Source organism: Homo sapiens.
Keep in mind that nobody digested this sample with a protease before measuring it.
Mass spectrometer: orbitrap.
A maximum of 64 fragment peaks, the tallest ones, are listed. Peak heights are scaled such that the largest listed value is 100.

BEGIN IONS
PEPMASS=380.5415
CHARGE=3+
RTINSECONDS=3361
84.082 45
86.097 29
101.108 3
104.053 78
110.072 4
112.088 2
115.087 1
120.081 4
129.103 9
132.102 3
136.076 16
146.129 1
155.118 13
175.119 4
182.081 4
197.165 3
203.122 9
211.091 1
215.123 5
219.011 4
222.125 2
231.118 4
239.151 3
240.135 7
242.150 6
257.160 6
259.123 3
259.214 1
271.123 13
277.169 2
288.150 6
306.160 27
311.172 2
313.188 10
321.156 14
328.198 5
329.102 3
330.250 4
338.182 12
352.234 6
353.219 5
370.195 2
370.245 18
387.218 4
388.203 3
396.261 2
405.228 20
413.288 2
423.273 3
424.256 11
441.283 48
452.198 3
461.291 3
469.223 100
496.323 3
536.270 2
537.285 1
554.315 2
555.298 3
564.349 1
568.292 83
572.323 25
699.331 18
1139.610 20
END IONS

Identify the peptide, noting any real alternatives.
KQLAMVMRY (0.99)

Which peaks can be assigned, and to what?
182.081 y1
338.182 y2
469.223 y3
568.292 y4
699.331 y5
257.160 b2
370.245 b3
441.283 b4
572.323 b5
321.156 y2-NH3
452.198 y3-NH3
239.151 b2-H2O
240.135 b2-NH3
352.234 b3-H2O
353.219 b3-NH3
423.273 b4-H2O
424.256 b4-NH3
554.315 b5-H2O
555.298 b5-NH3
101.108 a1
413.288 a4
1139.610 prec
203.122 int(MV-CO)
231.118 int(MV)
242.150 int(QL)
288.150 int(MR)
313.188 int(QLA)
387.218 int(VMR)
84.082 K-NH3 immonium
86.097 L/I immonium
104.053 M immonium
112.088 R-NH3 immonium
136.076 Y immonium

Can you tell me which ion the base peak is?
m/z 469.223: y3, the last 3 residues (MRY), charge 1+.